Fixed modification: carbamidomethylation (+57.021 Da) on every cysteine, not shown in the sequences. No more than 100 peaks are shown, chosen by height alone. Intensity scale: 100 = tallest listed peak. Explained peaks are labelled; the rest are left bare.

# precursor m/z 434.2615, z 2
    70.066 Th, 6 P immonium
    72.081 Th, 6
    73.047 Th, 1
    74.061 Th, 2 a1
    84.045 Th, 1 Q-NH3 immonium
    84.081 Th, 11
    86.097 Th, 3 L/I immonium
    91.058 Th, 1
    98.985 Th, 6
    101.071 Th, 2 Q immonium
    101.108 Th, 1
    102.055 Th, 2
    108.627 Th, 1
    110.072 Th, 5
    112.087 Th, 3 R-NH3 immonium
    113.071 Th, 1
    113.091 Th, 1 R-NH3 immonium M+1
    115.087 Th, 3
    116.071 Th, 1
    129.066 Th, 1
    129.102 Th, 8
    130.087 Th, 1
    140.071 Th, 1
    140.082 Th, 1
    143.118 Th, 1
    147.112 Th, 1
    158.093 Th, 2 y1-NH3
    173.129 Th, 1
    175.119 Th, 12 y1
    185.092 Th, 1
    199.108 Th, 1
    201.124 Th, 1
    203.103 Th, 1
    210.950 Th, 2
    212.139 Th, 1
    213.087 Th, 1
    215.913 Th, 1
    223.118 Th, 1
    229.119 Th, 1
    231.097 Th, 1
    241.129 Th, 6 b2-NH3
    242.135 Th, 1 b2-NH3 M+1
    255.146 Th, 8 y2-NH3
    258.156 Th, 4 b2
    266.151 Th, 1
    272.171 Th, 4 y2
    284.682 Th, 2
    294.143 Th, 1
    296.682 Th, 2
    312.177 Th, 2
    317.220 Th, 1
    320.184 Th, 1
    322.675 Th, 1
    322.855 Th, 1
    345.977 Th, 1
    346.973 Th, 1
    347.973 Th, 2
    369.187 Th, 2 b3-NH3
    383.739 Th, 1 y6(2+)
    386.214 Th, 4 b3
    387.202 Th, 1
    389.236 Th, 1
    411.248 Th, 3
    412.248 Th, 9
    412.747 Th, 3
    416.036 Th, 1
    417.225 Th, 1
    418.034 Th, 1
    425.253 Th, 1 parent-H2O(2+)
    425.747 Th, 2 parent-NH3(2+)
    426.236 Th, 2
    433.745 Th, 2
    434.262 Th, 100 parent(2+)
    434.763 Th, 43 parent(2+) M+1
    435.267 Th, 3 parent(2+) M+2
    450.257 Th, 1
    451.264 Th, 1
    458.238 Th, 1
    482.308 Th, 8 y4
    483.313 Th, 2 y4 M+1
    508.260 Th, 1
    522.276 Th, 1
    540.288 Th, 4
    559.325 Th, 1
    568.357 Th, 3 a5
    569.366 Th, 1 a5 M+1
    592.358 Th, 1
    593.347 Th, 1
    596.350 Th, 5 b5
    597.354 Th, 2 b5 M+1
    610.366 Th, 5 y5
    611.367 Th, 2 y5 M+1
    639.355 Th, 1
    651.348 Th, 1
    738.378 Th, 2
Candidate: TRQPLPR
Confidence: 0.99
Calculated mass: 866.5086 Da; Precursor mass error: -0.2 ppm; Share of listed intensity explained: 69%; Cleavages seen: 5 of 6; Precursor neutral mass: 866.508 Da; Residues the ladder does not order: P4-L5

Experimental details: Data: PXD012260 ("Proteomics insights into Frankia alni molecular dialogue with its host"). Sample species: Frankia alni ACN14a. Recorded for this sample: strain: ACN14a. The digest was prepared with trypsin. Recorded on Q Exactive.